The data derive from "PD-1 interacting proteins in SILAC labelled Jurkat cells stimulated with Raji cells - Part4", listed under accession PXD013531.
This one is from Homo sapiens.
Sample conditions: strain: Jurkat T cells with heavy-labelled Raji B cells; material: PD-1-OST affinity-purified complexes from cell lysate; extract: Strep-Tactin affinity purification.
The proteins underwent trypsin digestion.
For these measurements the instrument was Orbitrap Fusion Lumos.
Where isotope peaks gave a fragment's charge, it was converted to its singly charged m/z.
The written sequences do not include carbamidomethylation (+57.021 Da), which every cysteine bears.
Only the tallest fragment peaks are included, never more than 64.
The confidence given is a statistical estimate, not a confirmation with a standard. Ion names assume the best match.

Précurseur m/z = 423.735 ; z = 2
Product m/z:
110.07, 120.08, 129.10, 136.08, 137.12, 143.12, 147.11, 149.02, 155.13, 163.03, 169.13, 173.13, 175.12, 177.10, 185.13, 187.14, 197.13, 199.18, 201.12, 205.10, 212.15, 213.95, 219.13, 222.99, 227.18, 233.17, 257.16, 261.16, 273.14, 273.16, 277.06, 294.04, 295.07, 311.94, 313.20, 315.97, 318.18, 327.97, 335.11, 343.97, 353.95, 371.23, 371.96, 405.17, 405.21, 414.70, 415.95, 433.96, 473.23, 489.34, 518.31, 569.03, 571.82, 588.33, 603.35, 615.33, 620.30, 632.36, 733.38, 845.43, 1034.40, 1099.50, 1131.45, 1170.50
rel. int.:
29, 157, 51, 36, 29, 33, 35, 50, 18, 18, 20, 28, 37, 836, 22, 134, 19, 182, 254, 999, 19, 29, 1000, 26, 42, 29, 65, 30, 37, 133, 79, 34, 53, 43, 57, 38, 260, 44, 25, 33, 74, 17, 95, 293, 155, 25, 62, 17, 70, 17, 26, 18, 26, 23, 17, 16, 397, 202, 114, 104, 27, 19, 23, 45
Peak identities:
155.13  y1 +K(+8)
212.15  y2 +G
313.20  y3 +T
473.23  y4 +C
620.30  y5 +F
733.38  y6 +L
227.18  b2 +LL
137.12  y1-H2O
199.18  a2
120.08  Imm-F
Top hit: LLFCTGK(+8)
Confidence: low, 60%
Next best: LIFCTGK(+8) [very low, 35%]
These differ only by I and L, which have the same mass.